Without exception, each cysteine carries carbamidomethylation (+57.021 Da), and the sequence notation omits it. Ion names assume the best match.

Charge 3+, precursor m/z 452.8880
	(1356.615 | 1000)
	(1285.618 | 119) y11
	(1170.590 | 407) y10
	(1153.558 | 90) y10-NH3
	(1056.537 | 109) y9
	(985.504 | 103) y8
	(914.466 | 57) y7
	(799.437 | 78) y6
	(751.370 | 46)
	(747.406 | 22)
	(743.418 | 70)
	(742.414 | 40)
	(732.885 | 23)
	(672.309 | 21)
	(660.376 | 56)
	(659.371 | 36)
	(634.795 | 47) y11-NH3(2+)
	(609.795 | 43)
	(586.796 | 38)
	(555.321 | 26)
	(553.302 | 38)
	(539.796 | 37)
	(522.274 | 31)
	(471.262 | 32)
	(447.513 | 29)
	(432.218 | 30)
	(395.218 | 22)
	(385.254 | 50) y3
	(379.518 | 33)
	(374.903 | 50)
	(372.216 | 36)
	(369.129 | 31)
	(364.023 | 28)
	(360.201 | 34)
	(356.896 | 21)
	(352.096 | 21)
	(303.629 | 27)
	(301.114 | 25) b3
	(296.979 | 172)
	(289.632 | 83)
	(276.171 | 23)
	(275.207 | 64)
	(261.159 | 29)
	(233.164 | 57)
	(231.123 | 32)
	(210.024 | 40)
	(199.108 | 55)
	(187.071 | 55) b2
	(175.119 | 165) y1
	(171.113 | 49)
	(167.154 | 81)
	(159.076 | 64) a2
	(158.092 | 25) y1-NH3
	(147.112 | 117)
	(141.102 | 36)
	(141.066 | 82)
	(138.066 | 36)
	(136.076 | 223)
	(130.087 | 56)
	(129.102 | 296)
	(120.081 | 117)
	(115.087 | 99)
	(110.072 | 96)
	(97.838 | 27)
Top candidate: ADNAADREEPIR - almost certain, 99%
Modifications: none | Molecular formula: C54H89N19O22 | Precursor error: -0.6 ppm | Cleavages seen: 8 of 11 | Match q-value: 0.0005 | Protein: Antitoxin component YwqK of the YwqJK toxin-antitoxin module (SAMN05444388_10951, A0A1M5RYM3) | Protein positions: 170-181

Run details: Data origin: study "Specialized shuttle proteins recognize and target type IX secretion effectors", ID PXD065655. Organism: Flavobacterium johnsoniae. Recorded for this sample: strain: CJ1827 (streptomycin-resistant derivative of ATCC 17061); material: cell lysate; medium: Casitone Yeast Extract (CYE); extract: anti-GFP co-immunoprecipitation after DSSO cross-linking. The peptides come from proteins digested with trypsin. Acquisition instrument: Q Exactive Plus. Note that fragments of known charge are reported as if singly charged.